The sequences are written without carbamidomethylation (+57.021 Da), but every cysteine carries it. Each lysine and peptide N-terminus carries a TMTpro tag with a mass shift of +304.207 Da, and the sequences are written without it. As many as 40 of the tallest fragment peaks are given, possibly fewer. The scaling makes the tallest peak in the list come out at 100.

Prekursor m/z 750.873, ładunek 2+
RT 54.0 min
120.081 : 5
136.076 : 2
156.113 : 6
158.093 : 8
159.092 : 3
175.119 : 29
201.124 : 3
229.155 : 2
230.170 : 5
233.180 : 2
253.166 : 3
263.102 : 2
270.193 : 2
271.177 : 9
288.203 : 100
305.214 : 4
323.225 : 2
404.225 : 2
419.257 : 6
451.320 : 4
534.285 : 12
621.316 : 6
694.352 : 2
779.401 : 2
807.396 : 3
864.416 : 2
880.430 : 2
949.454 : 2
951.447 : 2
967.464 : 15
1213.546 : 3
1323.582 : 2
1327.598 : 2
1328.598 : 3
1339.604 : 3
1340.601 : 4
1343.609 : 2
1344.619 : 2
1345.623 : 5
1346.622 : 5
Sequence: NDSWGSFDLR (confidence 99%)
Mods: only the fixed ones
Explained intensity: 79%
Backbone bonds with an ion: 8 of 9
Observed mass: 1499.731 Da
Residues the ladder does not order: F7-D8
Fragment annotation:
120.081 : 5 "Imm-F"
136.076 : 2 "n/a"
156.113 : 6 "n/a"
158.093 : 8 "y1-NH3"
159.092 : 3 "Imm-W"
175.119 : 29 "y1"
201.124 : 3 "n/a"
229.155 : 2 "n/a"
230.170 : 5 "n/a"
233.180 : 2 "n/a"
253.166 : 3 "n/a"
263.102 : 2 "internal FD"
270.193 : 2 "y2-H2O"
271.177 : 9 "y2-NH3"
288.203 : 100 "y2"
305.214 : 4 "intact tag"
323.225 : 2 "n/a"
404.225 : 2 "n/a"
419.257 : 6 "b1"
451.320 : 4 "n/a"
534.285 : 12 "b2"
621.316 : 6 "b3"
694.352 : 2 "y6"
779.401 : 2 "a4"
807.396 : 3 "b4"
864.416 : 2 "b5"
880.430 : 2 "y7"
949.454 : 2 "y8-H2O"
951.447 : 2 "b6"
967.464 : 15 "y8"
1213.546 : 3 "b8"
1323.582 : 2 "n/a"
1327.598 : 2 "n/a"
1328.598 : 3 "n/a"
1339.604 : 3 "n/a"
1340.601 : 4 "n/a"
1343.609 : 2 "n/a"
1344.619 : 2 "n/a"
1345.623 : 5 "n/a"
1346.622 : 5 "n/a"

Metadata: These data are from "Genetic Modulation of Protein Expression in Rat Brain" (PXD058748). The sample was prepared from Rattus norvegicus. Experimental condition: material: whole brain. Protease for the digest: trypsin. Precursors were fragmented using HCD; instrument: Orbitrap Fusion.